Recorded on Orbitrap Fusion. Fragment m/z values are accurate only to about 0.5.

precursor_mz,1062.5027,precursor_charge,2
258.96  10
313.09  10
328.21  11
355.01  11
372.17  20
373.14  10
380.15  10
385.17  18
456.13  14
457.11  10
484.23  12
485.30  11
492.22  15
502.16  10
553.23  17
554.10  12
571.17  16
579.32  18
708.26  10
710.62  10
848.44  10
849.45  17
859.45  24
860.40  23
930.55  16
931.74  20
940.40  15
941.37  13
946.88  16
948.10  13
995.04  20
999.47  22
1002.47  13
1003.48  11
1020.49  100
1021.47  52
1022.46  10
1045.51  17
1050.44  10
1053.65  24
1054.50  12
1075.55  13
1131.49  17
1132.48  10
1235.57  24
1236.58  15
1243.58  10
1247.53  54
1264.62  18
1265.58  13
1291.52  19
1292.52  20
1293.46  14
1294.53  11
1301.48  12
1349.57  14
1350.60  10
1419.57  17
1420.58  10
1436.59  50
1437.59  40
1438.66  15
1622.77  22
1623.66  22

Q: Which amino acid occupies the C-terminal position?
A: Lysine, written K.

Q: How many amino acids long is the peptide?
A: Its length is 20 residues.

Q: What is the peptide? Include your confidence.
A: EESGVSVSNSQPTNESHSIK(+8.01) - confident

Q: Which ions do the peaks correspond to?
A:
492.22	y4+
579.32	y5+
708.26	y6+
1020.49	y9+
1235.57	y11+
1349.57	y12+
1436.59	y13+
1622.77	y15+
258.96	b2+
502.16	b5+
1002.47	y9-H2O+
1131.49	y10-NH3+
385.17	b4-H2O+
484.23	b5-H2O+
571.17	b6-H2O+
1053.65	parent-H2O++
1021.47	y9+ isotope
1132.48	y10-NH3+ isotope
1236.58	y11+ isotope
1350.60	y12+ isotope
1437.59	y13+ isotope
1623.66	y15+ isotope

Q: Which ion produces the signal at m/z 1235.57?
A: The identity of the m/z 1235.57 peak is y11+: the last 11 residues (SQPTNESHSIK), charge 1+.

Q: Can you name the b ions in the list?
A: b2 and b5.

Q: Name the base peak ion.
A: The ion y9+ gives the peak at m/z 1020.49; it corresponds to the last 9 residues (PTNESHSIK), charge 1+.

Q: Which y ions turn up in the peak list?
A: y4, y5, y6, y9, y11, y12, y13 and y15.